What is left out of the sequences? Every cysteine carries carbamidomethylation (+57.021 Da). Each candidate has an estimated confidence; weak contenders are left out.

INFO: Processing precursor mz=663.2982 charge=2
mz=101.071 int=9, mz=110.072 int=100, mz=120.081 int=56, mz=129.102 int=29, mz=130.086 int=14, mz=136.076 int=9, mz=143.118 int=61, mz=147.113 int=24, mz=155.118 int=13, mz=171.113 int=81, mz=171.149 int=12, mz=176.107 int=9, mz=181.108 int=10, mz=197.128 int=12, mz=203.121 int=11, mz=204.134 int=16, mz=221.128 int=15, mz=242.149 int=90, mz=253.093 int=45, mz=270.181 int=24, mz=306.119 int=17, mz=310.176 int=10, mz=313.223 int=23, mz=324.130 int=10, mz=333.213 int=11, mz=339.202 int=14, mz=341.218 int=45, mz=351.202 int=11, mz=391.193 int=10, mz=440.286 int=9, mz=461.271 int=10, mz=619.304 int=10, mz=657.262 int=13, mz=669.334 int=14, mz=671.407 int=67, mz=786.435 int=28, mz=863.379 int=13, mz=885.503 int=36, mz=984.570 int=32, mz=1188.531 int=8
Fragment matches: y1 = 147.11, y2 = 204.13, y3 = 351.20, y6 = 669.33, y11 = 1188.53, b2 = 253.09, b3 = 324.13, b6 = 657.26, y1-H2O = 129.10, y1-NH3 = 130.09, b3-H2O = 306.12, H immonium = 110.07, F immonium = 120.08
ID: HDAFADFGNFGK
Confidence: confident, 99%
Chemical formula: C61H80N16O18; Monoisotopic mass: 1324.5836 Da; Error: -1.4 ppm; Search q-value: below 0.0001; From protein: Clathrin interactor 1a (clint1a, A0A8C4DP94); Organism: Dicentrarchus labrax; Precursor neutral mass: 1324.582 Da

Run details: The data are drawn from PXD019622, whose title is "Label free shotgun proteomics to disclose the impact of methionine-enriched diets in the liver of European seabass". The sample comes from Dicentrarchus labrax. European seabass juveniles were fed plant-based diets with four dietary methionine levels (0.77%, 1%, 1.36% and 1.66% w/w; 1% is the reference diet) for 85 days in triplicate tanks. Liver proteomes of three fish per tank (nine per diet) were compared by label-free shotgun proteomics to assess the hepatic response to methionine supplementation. Proteins were subjected to digestion with trypsin. Note that the instrument was Q Exactive.